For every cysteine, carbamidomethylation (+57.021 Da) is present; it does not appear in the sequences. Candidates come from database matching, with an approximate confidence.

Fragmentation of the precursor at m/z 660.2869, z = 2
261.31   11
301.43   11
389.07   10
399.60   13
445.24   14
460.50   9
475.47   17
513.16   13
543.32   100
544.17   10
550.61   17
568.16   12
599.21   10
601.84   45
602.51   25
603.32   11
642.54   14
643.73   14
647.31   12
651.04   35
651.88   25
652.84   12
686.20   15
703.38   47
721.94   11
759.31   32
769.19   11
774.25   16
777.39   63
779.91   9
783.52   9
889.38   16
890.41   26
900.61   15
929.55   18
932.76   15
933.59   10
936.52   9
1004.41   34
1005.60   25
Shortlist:
1) DSLDWCPGQNK 99%
Modified residues: only the fixed ones
Chemical formula: C55H82N16O20S
Monoisotopic mass: 1318.5612 Da
Mass error: -1.5 ppm
Bond coverage: 5 of 10
Precursor neutral mass: 1318.559 Da
Order taken from the database: D1-L3, P7-Q9, N10-K11
Fragment ions: {"y2": 261.31, "y5": 543.32, "y6": 703.38, "y7": 889.38, "y7++": 445.24, "y8": 1004.41, "b6": 777.39, "b5-H2O": 599.21, "b6-H2O": 759.31, "prec-H2O++": 651.04, "y5 13C": 544.17, "y8 13C": 1005.60}

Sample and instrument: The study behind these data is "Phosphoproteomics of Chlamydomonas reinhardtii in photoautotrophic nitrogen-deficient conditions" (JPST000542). Sample conditions: organism: Chlamydomonas reinhardtii; material: cells; genotype: wild type; medium: photoautotrophic, nitrogen-deficient, air with 5% CO2. The protease here was trypsin. Acquisition instrument: LTQ Orbitrap. The fragment scans are low resolution (about ±0.5 m/z).